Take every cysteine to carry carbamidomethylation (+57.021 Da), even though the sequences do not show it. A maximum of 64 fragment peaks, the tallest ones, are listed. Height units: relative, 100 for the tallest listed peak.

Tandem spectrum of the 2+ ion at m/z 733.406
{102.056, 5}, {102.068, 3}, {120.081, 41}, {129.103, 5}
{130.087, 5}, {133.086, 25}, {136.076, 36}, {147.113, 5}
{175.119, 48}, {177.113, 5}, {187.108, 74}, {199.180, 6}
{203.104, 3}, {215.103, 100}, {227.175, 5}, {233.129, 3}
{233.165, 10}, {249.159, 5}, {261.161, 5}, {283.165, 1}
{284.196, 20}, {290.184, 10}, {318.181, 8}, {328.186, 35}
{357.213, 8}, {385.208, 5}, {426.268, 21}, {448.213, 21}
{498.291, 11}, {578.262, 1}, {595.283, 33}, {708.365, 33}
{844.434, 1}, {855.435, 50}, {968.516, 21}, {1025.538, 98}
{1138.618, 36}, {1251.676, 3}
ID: DVILGLFLFGTDR
Assignment confidence: 99%
Theoretical neutral mass: 1464.7977 Da
Explained intensity: 81%
Bond coverage: 9 of 12
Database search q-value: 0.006
Source protein: HpcH/HpaI aldolase/citrate lyase domain-containing protein (LMXM_25_2010, E9AXT3)
Residues: 216-228
Organism: Leishmania mexicana
Measured neutral mass: 1464.797 Da
Termini: one end was not made by the enzyme
Interpreted peaks:
{102.056, 5} unknown, {102.068, 3} unknown, {120.081, 41} immonium F, {129.103, 5} unknown
{130.087, 5} unknown, {133.086, 25} unknown, {136.076, 36} unknown, {147.113, 5} unknown
{175.119, 48} y1, {177.113, 5} unknown, {187.108, 74} a2, {199.180, 6} int IL-CO
{203.104, 3} unknown, {215.103, 100} b2, {227.175, 5} int IL, {233.129, 3} unknown
{233.165, 10} int LF-CO, {249.159, 5} unknown, {261.161, 5} int LF, {283.165, 1} unknown
{284.196, 20} int ILG, {290.184, 10} unknown, {318.181, 8} int GLF, {328.186, 35} b3
{357.213, 8} unknown, {385.208, 5} unknown, {426.268, 21} unknown, {448.213, 21} y4
{498.291, 11} b5, {578.262, 1} y5-NH3, {595.283, 33} y5, {708.365, 33} y6
{844.434, 1} unknown, {855.435, 50} y7, {968.516, 21} y8, {1025.538, 98} y9
{1138.618, 36} y10, {1251.676, 3} unknown

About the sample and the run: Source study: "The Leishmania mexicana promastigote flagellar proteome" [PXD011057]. Species: Leishmania mexicana MHOM/GT/2001/U1103. Conditions of this sample: run type: fraction series; time: promastigote stage; material: deflagellated cell bodies; extract: detergent-soluble (1% octylglucoside supernatant); fraction: gel slice 3. For digestion, trypsin was used. The experiment used Q Exactive as its mass spectrometer.